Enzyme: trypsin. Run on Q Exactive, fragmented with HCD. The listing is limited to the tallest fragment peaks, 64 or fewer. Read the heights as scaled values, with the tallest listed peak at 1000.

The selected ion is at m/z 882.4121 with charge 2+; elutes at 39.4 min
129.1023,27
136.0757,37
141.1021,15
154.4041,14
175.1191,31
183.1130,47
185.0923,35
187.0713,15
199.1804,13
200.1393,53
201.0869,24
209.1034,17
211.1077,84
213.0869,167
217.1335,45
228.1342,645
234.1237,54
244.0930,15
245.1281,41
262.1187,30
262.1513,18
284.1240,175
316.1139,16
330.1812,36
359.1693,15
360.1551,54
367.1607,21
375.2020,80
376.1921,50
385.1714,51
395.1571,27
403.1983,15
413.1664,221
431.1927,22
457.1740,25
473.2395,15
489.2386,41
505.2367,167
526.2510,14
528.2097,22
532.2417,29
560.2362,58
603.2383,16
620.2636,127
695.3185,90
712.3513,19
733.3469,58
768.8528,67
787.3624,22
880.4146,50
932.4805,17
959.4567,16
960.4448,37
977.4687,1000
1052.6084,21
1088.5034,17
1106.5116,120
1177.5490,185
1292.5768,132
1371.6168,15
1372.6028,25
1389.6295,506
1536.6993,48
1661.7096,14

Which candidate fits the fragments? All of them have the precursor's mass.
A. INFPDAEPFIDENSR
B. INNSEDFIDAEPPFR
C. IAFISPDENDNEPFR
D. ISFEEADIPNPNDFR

Choose A, INFPDAEPFIDENSR. Ion matches (b and y): 19 for A, 4 for B, 1 for C and 1 for D.

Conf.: strong
Peaks accounted for: y1 +R at 175.12 | y2 +S at 262.15 | y3 +N at 376.19 | y4 +E at 505.24 | y5 +D at 620.26 | y6 +I at 733.35 | y7 +F at 880.41 | y8 +P at 977.47 | y8^2 at 489.24 | y9 +E at 1106.51 | y10 +A at 1177.55 | y11 +D at 1292.58 | y12 +P at 1389.63 | y12^2 at 695.32 | y13 +F at 1536.70 | y13^2 at 768.85 | b2 +IN at 228.13 | b3 +F at 375.20 | b7 at 787.36 | y3-NH3 at 359.17 | y5-NH3 at 603.24 | y8-H2O at 959.46 | y8-NH3 at 960.44 | y9-H2O at 1088.50 | y12-NH3 at 1372.60 | b2-NH3 at 211.11 | b12-NH3 at 1371.62 | a2 at 200.14 | int(PD-CO) at 185.09 | int(DA) at 187.07 | int(AE) at 201.09 | int(PD) at 213.09 | int(FP-CO) at 217.13 | int(NF-CO) at 234.12 | int(EN) at 244.09 | int(FP) at 245.13 | int(NF) at 262.12 | int(PDA) at 284.12 | int(DAE) at 316.11 | int(FPD) at 360.16 | int(PDAE) at 413.17 | int(FPDA) at 431.19 | int(PFID) at 473.24